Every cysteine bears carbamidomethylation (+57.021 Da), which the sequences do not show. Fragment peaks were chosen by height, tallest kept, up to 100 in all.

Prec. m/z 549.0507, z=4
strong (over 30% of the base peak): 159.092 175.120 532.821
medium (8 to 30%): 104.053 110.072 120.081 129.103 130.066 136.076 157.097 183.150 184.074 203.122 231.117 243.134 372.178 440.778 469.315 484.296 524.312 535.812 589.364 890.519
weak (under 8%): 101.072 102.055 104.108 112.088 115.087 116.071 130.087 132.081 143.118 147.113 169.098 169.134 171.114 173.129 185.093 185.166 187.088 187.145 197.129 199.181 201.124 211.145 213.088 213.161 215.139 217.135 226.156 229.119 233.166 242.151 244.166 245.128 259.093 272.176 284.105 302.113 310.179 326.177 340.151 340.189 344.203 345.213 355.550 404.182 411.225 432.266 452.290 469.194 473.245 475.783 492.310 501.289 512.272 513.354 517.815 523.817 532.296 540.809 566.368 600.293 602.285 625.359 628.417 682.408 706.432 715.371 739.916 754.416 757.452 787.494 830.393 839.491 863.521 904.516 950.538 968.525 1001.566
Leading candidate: MVLEELDWLPSPNRPLKR (prob. 0.99)
Modifications: none
Elemental formula: C99H161N27O27S
Calculated mass: 2192.1776 Da
Intensity explained: 57%
Protein: Methylenetetrahydrofolate reductase 1 (NCU07690, Q7S830)
Precursor neutral mass: 2192.174 Da
Peak annotations:
102.055 → imm(E)
104.053 → imm(M)
112.088 → imm(R-NH3)
157.097 → int PS-CO
159.092 → imm(W)
175.120 → y1
183.150 → int LP-CO
185.093 → int PS
185.166 → int VL-CO
201.124 → int LD-CO
203.122 → a2
211.145 → int LP
213.161 → int VL
215.139 → int LE-CO
229.119 → int LD
231.117 → b2
243.134 → int LE
259.093 → int EE
302.113 → int DW
344.203 → b3
355.550 → y9^3
372.178 → int LEE
432.266 → y7-NH3^2
440.778 → y7^2
473.245 → b4
475.783 → y8-NH3^2
484.296 → y8^2
513.354 → y4
523.817 → y9-H2O^2
524.312 → y9-NH3^2
532.821 → y9^2
589.364 → y10^2
602.285 → b5
682.408 → y11^2
715.371 → b6
739.916 → y12^2
830.393 → b7
863.521 → y7-NH3

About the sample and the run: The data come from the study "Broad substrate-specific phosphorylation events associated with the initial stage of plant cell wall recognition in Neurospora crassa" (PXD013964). Derived from Neurospora crassa. Sample conditions: strain: FGSC 2489; genotype: wild type; medium: Vogel's salts, pre-grown on 2% sucrose; treatment: cellobiose; dose: 0.5%; time: 2 minute. enzyme=trypsin. For these measurements the instrument was Q Exactive.